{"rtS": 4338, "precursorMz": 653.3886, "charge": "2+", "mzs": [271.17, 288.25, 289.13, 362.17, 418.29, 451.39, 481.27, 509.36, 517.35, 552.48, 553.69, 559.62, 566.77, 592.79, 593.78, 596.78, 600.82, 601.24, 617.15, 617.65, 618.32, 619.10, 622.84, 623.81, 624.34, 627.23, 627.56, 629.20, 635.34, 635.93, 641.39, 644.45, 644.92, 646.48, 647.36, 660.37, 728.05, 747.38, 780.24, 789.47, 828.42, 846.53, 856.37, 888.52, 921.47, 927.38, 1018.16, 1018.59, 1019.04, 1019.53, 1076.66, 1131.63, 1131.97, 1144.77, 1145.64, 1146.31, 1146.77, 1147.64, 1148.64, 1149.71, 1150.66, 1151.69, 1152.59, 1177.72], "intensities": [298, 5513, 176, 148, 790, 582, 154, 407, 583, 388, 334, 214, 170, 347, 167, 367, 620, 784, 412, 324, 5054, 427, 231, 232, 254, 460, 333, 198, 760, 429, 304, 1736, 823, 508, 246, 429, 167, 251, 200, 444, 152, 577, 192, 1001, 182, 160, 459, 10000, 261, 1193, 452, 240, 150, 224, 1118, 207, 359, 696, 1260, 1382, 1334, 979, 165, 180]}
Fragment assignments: 288.25 is y2 +LR, 660.37 is y6, 789.47 is y7 +E, 888.52 is y8 +V, 418.29 is b1 +[+304.2071]-L, 517.35 is b2 +V, 646.48 is b3 +E, 747.38 is b4 +T, 846.53 is b5 +V, 1018.59 is b7 +GD, 1131.63 is b8 +L, 618.32 is a3, 644.45 is prec-18^2, 647.36 is b3 iso1
Putative peptide: [+304.2071]-LVETVGDLR
Estimated confidence: 99%
Mods: a TMTpro tag on the N-terminus; Calculated monoisotopic mass: 1304.7625 Da; Precursor error: +0.1 ppm; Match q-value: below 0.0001; From protein: D-amino-acid oxidase (KY5_6952c, A0A291QJI0); Residues whose order the peaks leave open: G6-D7

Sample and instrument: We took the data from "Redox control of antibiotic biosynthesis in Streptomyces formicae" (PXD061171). The sample comes from Streptomyces formicae. The sample: material: whole-cell biomass; medium: SFM agar; time: 5 days growth. Enzyme used for proteolysis: trypsin. The instrument in this experiment was Orbitrap Eclipse; ions were fragmented by CID. Fragments were measured at unit resolution, so match them within 0.5 m/z.